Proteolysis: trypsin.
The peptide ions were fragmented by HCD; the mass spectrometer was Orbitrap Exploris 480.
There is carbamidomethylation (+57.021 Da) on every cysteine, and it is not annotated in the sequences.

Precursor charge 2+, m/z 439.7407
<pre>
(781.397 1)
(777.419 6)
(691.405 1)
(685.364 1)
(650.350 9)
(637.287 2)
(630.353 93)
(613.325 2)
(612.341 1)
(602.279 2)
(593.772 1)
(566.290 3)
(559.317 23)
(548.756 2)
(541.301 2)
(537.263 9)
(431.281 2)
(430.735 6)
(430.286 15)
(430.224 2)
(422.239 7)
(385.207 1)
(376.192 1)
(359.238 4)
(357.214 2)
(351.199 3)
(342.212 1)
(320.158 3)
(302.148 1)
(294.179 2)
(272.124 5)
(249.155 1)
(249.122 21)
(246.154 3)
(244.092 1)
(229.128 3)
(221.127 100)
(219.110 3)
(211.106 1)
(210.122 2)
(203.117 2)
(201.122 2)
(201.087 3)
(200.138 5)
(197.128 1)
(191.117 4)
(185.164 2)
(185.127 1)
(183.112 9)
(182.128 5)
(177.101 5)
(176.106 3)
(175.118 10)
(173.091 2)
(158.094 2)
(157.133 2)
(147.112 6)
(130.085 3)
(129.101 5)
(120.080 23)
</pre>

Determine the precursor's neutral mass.
Result 877.467 Da; calc: (m/z − 1.00728) × 2.

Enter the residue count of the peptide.
Residue count: 8.

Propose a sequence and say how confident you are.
{"TFAEAIAR": 0.99}

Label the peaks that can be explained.
175.12 is y1, 246.15 is y2, 359.24 is y3, 559.32 is y5, 630.35 is y6, 777.42 is y7, 249.12 is b2, 320.16 is b3, 158.09 is y1-NH3, 229.13 is y2-NH3, 342.21 is y3-NH3, 541.30 is y5-H2O, 612.34 is y6-H2O, 613.33 is y6-NH3, 302.15 is b3-H2O, 221.13 is a2, 430.74 is parent-H2O(2+), 157.13 is int. AI-CO, 173.09 is int. AE-CO, 185.13 is int. AI, 191.12 is int. FA-CO, 201.09 is int. AE, 219.11 is int. FA, 272.12 is int. AEA, 385.21 is int. AEAI, 120.08 is imm(F)

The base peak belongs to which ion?
Peak at m/z 221.127, assigned a2: the first 2 residues (TF), charge 1+, minus CO.

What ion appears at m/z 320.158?
m/z 320.158 is b3: the first 3 residues (TFA), charge 1+.

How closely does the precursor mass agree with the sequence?
The computed m/z is 439.7402; the error is therefore +1.2 ppm.

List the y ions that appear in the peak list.
y1, y2, y3, y5, y6 and y7.